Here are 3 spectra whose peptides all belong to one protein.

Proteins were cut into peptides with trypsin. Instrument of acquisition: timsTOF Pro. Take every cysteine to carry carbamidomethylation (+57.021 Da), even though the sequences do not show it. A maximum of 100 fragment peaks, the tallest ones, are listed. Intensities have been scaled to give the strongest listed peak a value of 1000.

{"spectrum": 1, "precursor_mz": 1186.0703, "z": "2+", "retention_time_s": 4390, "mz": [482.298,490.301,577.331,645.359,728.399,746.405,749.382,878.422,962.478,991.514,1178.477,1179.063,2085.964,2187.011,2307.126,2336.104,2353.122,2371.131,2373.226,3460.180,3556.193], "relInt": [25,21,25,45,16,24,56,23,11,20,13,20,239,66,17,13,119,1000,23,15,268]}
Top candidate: IATPVYTTDM(ox)AAELEGDSPVFK, probability 99%
Fragment annotation: b5 at 482.298, y4 at 490.301, y5 at 577.331, b6 at 645.359, b7-H2O at 728.399, b7 at 746.405, y7 at 749.382, y8 at 878.422, b9 at 962.478, y9 at 991.514, y19 at 2085.964, y20 at 2187.011, parent at 2371.131

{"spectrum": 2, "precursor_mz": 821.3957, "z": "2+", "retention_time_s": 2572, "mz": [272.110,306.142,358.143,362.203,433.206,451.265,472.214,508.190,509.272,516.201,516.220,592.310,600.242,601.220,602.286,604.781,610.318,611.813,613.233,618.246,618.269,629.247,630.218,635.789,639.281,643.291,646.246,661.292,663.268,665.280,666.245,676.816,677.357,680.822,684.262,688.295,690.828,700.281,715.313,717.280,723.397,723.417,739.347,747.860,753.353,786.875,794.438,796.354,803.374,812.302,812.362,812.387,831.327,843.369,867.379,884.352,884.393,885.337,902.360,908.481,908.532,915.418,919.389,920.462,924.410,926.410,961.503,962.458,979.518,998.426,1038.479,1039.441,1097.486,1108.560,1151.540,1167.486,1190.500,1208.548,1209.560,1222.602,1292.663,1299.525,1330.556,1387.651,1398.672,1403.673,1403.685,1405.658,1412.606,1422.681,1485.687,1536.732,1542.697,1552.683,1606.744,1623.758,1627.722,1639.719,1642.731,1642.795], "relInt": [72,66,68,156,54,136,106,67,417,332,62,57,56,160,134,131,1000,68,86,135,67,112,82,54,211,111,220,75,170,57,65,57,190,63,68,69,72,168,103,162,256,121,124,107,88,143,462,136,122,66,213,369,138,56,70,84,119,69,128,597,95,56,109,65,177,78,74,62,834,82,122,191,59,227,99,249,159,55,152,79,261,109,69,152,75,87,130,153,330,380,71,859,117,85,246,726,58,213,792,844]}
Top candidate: FASNNEANAITFNTK, probability 99%
Fragment annotation: b3 at 306.142, y3 at 362.203, y4 at 509.272, b5-H2O at 516.220, y5-H2O at 592.310, y5 at 610.318, b6-NH3 at 646.246, b6 at 663.268, b7-NH3 at 717.280, y6 at 723.397, y14-NH3++ at 739.347, y14++ at 747.860, y7 at 794.438, parent-H2O++ at 812.387, b8-NH3 at 831.327, b9-NH3 at 902.360, y8 at 908.481, b9 at 919.389, y9-H2O at 961.503, y9 at 979.518, y10 at 1108.560, y11 at 1222.602, y13-H2O at 1405.658
Further peaks fit a co-eluting peptide: VELMENGEVCSSASK (2+), giving b5 at 602.286, y8 at 867.379, y9 at 924.410, y11 at 1167.486

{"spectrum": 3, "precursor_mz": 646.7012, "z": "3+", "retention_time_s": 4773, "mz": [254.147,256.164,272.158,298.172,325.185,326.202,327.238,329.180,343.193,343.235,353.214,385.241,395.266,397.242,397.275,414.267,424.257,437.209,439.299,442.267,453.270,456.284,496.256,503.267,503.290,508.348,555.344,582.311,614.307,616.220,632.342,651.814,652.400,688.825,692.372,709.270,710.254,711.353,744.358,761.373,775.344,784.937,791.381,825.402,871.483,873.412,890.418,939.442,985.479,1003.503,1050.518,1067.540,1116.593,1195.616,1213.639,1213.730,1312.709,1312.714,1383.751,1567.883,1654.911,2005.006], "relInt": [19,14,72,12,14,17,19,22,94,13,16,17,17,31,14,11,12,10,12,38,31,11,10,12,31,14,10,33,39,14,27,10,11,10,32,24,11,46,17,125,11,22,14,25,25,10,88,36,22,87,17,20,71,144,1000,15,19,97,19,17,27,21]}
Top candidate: GIISALAVPLLEEENNKK, probability 99%
Fragment annotation: ALA internal at 256.164, ISA internal at 272.158, b4-H2O at 353.214, IISA internal at 385.241, b5-H2O at 424.257, y7-NH3++ at 437.209, b5 at 442.267, PLLE internal at 453.270, y4 at 503.290, b6 at 555.344, PLLEE internal at 582.311, y5 at 632.342, y12++ at 692.372, PLLEEE internal at 711.353, y6-NH3 at 744.358, y6 at 761.373, y7-NH3 at 873.412, y7 at 890.418, y8-H2O at 985.479, y8 at 1003.503, y9 at 1116.593, y10-H2O at 1195.616, y10 at 1213.639, y11 at 1312.709, y12 at 1383.751, y14 at 1567.883, y15 at 1654.911

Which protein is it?
Apolipoprotein Bb, tandem duplicate 1 (APOB, A0A674EHA9, Salmo trutta).